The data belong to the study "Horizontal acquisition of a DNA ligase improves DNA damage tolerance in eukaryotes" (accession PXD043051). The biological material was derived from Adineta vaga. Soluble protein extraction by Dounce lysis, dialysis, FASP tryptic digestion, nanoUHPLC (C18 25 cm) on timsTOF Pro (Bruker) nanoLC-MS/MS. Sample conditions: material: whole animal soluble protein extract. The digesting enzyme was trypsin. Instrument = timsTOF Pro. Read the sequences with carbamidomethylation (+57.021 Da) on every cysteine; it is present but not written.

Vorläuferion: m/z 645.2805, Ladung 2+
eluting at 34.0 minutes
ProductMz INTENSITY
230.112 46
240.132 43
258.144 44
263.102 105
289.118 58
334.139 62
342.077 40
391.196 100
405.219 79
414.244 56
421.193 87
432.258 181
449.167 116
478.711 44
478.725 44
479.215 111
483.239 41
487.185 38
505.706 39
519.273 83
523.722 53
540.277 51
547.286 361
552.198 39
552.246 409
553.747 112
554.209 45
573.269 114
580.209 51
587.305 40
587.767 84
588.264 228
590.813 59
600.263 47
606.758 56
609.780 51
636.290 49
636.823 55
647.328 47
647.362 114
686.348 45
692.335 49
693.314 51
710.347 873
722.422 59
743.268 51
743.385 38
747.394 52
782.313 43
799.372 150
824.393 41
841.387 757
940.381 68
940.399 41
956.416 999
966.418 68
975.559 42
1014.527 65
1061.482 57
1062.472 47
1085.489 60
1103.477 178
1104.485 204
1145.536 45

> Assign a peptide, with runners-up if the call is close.
DAFN(deam)MYDKER (0.99)

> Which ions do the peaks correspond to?
y3 +KER	432.258
y4 +D	547.286
y5 +Y	710.347
y6 +M	841.387
y6++	421.193
y7 +N(deam)	956.416
y7++	478.711
y8 +F	1103.477
y8++	552.246
y9++ +A	587.767
b3 +DAF	334.139
b4 +N(deam)	449.167
b5 +M	580.209
b6 +Y	743.268
y3-H2O	414.244
y5-H2O	692.335
y5-NH3	693.314
internal KE	258.144
internal FN(deam)	263.102
y8 isotope	1104.485

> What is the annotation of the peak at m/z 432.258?
m/z 432.258 is identified as y3, representing the last 3 residues (KER), charge 1+.

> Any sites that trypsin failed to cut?
1 found, after K8.